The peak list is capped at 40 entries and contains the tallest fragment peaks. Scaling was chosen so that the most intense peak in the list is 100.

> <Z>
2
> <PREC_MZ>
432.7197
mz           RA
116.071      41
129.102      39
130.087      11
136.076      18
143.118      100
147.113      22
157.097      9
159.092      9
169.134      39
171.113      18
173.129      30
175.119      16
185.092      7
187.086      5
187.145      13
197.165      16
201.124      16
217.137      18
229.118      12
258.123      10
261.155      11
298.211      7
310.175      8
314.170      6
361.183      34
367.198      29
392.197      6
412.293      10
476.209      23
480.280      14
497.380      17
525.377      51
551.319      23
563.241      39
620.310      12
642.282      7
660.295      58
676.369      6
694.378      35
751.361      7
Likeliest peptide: LMDLMNK
Probability: 90%
Bonds covered: 4 of 6 | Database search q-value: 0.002 | Protein match: Phenolic acid decarboxylase (bsdC, P94405) | Organism: Bacillus subtilis | Precursor neutral mass: 863.425 Da
Assignments: y1 147.113 | y2 261.155 | y3 392.197 | y5 620.310 | y1-H2O 129.102 | y1-NH3 130.087 | a2 217.137

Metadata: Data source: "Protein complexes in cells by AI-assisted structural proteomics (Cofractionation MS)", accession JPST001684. Biological source: Bacillus subtilis subsp. subtilis str. 168. Conditions of this sample: strain: 168. Enzymatic digestion was performed using trypsin. Source instrument: Q Exactive.